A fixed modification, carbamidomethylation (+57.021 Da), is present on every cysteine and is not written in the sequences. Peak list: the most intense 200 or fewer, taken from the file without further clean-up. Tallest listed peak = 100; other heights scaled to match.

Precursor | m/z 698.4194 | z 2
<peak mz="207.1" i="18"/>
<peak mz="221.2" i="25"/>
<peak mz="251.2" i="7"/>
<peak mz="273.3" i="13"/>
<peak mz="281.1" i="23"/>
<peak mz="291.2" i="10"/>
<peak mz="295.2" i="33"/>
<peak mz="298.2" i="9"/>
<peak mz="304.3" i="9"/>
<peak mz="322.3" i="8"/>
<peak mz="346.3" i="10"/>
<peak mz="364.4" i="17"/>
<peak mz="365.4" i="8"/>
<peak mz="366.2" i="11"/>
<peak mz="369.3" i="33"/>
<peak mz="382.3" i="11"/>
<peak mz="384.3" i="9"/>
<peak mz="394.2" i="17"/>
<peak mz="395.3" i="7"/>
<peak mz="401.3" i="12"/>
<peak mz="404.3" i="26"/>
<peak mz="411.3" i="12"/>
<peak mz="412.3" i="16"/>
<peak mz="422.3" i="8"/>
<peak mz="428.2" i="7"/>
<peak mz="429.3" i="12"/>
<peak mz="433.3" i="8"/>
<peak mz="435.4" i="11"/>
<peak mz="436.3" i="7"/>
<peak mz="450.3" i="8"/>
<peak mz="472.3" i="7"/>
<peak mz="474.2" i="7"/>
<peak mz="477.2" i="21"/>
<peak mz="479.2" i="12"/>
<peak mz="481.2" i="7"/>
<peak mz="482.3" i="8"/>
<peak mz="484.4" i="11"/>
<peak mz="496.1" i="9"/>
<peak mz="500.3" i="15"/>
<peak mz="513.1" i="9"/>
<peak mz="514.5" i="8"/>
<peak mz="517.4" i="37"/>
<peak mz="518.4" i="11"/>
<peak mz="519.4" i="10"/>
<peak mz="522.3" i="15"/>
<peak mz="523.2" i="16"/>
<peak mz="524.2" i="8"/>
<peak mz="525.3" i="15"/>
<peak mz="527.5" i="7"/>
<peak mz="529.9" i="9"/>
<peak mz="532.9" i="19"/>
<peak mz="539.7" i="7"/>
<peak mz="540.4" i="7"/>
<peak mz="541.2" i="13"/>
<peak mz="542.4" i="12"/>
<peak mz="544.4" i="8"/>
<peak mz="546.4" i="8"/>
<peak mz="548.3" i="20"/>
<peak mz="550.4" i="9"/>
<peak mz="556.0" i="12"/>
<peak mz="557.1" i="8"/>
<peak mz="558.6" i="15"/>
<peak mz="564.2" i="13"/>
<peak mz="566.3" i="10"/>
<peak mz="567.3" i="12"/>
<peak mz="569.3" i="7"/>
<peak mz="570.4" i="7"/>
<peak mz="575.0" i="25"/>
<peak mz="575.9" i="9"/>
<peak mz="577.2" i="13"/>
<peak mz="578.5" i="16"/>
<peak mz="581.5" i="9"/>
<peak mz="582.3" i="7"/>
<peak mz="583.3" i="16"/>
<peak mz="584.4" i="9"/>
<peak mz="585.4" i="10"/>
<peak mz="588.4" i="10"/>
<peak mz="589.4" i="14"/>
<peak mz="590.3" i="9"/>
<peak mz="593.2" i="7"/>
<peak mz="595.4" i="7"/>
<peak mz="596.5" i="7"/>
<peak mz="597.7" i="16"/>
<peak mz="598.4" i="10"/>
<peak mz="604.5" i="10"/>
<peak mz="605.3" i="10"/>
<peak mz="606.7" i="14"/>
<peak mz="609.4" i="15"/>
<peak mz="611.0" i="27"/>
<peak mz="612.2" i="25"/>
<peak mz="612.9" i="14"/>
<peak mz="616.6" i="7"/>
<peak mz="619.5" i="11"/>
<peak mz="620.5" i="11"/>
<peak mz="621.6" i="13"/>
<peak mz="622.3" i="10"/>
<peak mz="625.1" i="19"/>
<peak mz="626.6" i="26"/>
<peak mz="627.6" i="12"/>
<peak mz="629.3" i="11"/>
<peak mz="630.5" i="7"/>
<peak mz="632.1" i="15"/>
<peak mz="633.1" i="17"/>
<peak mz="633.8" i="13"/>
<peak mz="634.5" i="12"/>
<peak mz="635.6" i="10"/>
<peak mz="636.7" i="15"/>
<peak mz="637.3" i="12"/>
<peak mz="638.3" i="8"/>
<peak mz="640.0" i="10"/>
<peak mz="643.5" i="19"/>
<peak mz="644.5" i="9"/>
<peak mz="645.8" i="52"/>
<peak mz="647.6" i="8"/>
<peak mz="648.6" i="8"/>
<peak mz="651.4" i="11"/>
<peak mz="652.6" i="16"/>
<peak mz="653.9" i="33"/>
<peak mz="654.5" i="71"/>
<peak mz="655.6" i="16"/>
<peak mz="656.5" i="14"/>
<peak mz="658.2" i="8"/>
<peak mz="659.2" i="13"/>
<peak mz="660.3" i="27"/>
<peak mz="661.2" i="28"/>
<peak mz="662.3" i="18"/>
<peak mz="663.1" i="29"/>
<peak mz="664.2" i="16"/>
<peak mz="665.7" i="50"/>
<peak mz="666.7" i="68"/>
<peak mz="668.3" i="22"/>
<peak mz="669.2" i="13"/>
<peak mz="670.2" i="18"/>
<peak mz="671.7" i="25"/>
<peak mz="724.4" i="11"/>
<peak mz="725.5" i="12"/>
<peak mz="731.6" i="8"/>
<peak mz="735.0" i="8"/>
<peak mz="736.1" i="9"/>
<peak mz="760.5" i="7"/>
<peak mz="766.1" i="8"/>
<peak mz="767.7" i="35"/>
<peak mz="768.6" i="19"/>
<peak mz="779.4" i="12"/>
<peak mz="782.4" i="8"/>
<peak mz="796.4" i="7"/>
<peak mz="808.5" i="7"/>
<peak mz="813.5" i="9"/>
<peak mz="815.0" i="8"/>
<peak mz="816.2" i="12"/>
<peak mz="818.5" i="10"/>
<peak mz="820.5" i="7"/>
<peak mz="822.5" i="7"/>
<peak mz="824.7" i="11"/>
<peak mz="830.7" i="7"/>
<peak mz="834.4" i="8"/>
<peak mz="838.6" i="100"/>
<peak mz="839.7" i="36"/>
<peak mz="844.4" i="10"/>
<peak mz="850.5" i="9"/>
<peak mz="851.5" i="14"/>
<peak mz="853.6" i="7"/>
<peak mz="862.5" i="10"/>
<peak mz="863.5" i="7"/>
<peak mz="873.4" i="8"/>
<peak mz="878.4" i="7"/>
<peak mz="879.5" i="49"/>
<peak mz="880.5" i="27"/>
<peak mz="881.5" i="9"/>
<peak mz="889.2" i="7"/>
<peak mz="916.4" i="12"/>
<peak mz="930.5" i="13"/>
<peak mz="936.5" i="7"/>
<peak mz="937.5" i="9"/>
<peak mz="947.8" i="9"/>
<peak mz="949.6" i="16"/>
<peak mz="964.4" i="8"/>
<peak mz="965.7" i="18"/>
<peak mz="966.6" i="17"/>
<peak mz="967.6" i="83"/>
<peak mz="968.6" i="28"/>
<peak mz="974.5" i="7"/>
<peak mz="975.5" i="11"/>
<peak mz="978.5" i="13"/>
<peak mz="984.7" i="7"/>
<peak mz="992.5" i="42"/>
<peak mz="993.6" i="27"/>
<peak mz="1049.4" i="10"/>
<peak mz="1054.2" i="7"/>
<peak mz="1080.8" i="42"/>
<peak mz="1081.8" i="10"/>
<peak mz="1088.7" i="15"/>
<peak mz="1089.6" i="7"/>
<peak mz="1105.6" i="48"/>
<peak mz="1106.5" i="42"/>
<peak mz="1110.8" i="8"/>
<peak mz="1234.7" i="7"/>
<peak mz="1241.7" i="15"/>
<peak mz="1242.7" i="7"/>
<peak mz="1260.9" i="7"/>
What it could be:
  GSGNLEAIHIIK[Label:13C(6)15N(2)]K[Label:13C(6)15N(2)], 99%
Mods: a heavy SILAC label on K12 and a heavy SILAC label on K13; Elemental formula: C49[13C]12H106N14[15N]4O18; Precursor error: +1.9 ppm; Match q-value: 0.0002; Protein's organism: Homo sapiens; Residues whose order the peaks leave open: G1-N4
Matched peaks: 291.2: y2, 404.3: y3, 517.4: y4, 654.5: y5, 767.7: y6, 838.6: y7, 967.6: y8, 1080.8: y9, 429.3: b5, 629.3: b7, 879.5: b9, 992.5: b10, 1105.6: b11, 1241.7: b12, 1234.7: y11-NH3, 298.2: b4-H2O, 411.3: b5-H2O, 412.3: b5-NH3, 724.4: b8-H2O, 862.5: b9-NH3, 974.5: b10-H2O, 975.5: b10-NH3, 518.4: y4 iso1, 655.6: y5 iso1, 768.6: y6 iso1, 839.7: y7 iso1, 863.5: b9-NH3 iso1, 880.5: b9 iso1, 968.6: y8 iso1, 993.6: b10 iso1, 1081.8: y9 iso1, 1106.5: b11 iso1, 1242.7: b12 iso1

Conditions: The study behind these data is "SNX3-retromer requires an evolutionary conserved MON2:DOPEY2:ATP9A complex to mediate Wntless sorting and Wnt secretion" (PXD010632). Biological source: Homo sapiens. Conditions of this sample: strain: RPE-1; material: cell lysate; extract: GFP nanotrap immunoprecipitation; silac channels: GFP (light), GFP-SNX3 (medium), GFP-SNX12 (heavy). Cleavage enzyme: trypsin. Acquired on LTQ Orbitrap Velos with CID. Fragment m/z values are accurate only to about 0.5.